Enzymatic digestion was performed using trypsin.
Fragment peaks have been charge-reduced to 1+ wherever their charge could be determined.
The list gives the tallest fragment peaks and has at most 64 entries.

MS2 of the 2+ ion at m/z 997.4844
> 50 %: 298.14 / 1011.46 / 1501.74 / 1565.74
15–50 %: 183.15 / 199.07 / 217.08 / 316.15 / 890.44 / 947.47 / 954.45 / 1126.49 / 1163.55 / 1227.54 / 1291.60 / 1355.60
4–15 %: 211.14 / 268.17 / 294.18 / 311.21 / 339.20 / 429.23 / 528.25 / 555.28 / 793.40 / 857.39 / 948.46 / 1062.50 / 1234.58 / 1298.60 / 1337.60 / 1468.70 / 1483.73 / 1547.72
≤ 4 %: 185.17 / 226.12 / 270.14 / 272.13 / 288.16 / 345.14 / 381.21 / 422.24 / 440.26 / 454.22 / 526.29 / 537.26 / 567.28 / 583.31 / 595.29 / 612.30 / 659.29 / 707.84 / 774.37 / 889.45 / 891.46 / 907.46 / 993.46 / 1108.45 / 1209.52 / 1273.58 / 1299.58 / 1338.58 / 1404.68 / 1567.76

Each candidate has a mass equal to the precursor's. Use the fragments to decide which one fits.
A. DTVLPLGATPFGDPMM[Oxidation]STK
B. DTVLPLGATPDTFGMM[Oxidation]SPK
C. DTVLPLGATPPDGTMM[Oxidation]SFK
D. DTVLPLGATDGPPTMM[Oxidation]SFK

D
How many b and y ions match? 11 for A, 11 for B, 15 for C and 18 for D.

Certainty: probable, 95%
Fragment matches: 1565.74 -> y15+ | 298.14 -> b3-H2O+ | 1501.74 -> y15-CH4SO+ | 1011.46 -> y9+ | 316.15 -> b3+ | 1355.60 -> y13+ | 954.45 -> y8+ | 947.47 -> y9-CH4SO+ | 1227.54 -> y11+ | 1291.60 -> y13-CH4SO+ | 183.15 -> internal LP-CO | 890.44 -> y8-CH4SO+ | 1126.49 -> y10+ | 1163.55 -> y11-CH4SO+ | 217.08 -> b2+ | 199.07 -> b2-H2O+ | 268.17 -> internal PLG | 555.28 -> internal PLGATD | 211.14 -> internal LP | 1298.60 -> y12+ | 339.20 -> internal PLGA | 1234.58 -> y12-CH4SO+ | 1547.72 -> y15-H2O+ | 1337.60 -> y13-H2O+ | 429.23 -> b4+ | 857.39 -> y7+ | 528.25 -> y4+ | 793.40 -> y7-CH4SO+ | 1468.70 -> y14+ | 294.18 -> y2+ | 526.29 -> b5+ | 1209.52 -> y11-H2O+ | 381.21 -> y3+ | 774.37 -> y15-H2O++ | 288.16 -> a3+ | 1404.68 -> y14-CH4SO+ | 993.46 -> y9-H2O+ | 889.45 -> y17++ | 659.29 -> y5+ | 1338.58 -> y13-NH3+ | 595.29 -> y5-CH4SO+ | 345.14 -> internal GATD